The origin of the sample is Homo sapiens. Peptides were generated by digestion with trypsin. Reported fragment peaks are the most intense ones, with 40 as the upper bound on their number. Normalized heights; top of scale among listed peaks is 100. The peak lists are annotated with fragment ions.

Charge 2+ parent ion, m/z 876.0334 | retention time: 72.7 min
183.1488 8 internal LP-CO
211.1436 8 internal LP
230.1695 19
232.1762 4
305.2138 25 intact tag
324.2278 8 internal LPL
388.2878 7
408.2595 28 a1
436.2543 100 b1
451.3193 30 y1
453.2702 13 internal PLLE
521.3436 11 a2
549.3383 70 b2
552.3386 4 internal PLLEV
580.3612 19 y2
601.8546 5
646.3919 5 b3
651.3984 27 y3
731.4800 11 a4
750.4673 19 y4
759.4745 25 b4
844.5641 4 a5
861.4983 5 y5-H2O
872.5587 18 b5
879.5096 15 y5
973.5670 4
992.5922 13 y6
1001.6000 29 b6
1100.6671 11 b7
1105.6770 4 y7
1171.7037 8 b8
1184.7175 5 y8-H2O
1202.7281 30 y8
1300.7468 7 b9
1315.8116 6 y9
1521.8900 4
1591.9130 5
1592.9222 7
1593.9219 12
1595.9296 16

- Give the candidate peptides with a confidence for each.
  (+304.21)-MLPLLEVAEK(+304.21), probability 0.99

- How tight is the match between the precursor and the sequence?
  Calculation gives m/z 876.0353, hence an error of -2.1 ppm.

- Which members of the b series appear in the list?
  b1, b2, b3, b4, b5, b6, b7, b8 and b9.

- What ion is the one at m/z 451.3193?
  The ion observed at m/z 451.3193 is y1. It represents the last residue (K), charge 1+.